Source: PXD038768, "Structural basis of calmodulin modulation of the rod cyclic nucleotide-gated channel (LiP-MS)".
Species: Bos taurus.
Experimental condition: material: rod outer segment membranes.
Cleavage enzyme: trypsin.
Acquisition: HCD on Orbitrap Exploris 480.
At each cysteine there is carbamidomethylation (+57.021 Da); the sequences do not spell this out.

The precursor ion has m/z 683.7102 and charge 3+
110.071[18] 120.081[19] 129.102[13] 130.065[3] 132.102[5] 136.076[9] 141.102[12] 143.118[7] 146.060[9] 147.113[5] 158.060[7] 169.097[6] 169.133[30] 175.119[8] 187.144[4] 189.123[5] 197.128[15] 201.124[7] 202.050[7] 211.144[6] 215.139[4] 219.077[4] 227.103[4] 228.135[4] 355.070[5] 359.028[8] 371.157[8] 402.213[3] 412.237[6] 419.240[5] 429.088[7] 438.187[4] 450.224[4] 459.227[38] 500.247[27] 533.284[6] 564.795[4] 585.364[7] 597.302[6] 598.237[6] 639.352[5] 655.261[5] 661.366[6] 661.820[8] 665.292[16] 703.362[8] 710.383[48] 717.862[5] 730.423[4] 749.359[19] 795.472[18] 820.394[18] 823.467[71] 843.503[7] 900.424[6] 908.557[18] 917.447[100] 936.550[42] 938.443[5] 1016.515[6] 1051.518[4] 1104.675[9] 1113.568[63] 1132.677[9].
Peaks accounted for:
y1+ +R: 175.119
y3+ +PF: 419.240
y4+ +N: 533.284
y6+ +SE: 749.359
y7+ +A: 820.394
y8+ +P: 917.447
y8++: 459.227
y9+ +V: 1016.515
y10+ +P: 1113.568
b4+: 500.247
b5+ +P: 597.302
b6+ +L: 710.383
b7+ +I: 823.467
b7++: 412.237
b8+ +I: 936.550
b10+ +PV: 1132.677
y3-NH3+: 402.213
y8-NH3+: 900.424
y8-H2O++: 450.224
y12-H2O++: 661.366
b2-NH3++: 120.081
a7+: 795.472
a8+: 908.557
a10+: 1104.675
internal PA-CO: 141.102
internal PA: 169.097
internal PV-CO: 169.133
internal PV: 197.128
internal PL: 211.144
Peptide: VREDPLIIPVPASENPFR
Confidence: 99%
Mods: none
Molecular formula: C93H149N25O27
Precursor mass error: +1.6 ppm
Share of listed intensity explained: 73%
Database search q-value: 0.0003
Source protein: Guanine nucleotide-binding protein subunit gamma (GNG4, A4IFL6)
Protein's organism: Bos taurus
Cleavage: one end was not made by the enzyme
Order not shown by the fragments: V1-D4, S13-E14, P16-F17